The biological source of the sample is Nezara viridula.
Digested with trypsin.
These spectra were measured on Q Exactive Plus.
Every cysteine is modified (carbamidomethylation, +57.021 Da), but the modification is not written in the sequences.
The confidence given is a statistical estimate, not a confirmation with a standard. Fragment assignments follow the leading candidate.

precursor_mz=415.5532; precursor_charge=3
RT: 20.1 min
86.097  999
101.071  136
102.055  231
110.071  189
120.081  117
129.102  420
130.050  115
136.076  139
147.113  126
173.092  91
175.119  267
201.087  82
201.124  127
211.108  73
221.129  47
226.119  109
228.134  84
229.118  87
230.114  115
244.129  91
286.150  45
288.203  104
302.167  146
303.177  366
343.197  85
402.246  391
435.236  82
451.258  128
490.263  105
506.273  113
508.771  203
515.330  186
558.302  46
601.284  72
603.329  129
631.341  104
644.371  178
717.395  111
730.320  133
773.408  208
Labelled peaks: 175.12 [y1 +R] | 303.18 [y2 +Q] | 402.25 [y3 +V] | 515.33 [y4 +L] | 644.37 [y5 +E] | 773.41 [y6 +E] | 451.26 [y7^2 +K] | 508.77 [y8^2 +D] | 558.30 [y9^2 +V] | 130.05 [b1 +[Acetyl]-S] | 229.12 [b2 +V] | 601.28 [b5 +DKE] | 730.32 [b6 +E] | 286.15 [y2-17] | 211.11 [b2-18] | 102.06 [a1] | 201.12 [a2] | 228.13 [internal-VQ] | 244.13 [internal-DK] | 343.20 [internal-VDK] | 86.10 [Imm-L/I] | 101.07 [Imm-Q]
Proposed sequence: [Acetyl]-SVDKEELVQR - confident, 99%
PTMs: acetylation on the N-terminus | Chemical formula: C52H89N15O20 | Monoisotopic mass: 1243.6408 Da | Share of listed intensity explained: 65% | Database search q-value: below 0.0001 | Protein: 14-3-3 protein zeta (NEZAVI_LOCUS13507, A0A9P0MVN1) | Taxon: Nezara viridula | Order not fixed by the main ion series: none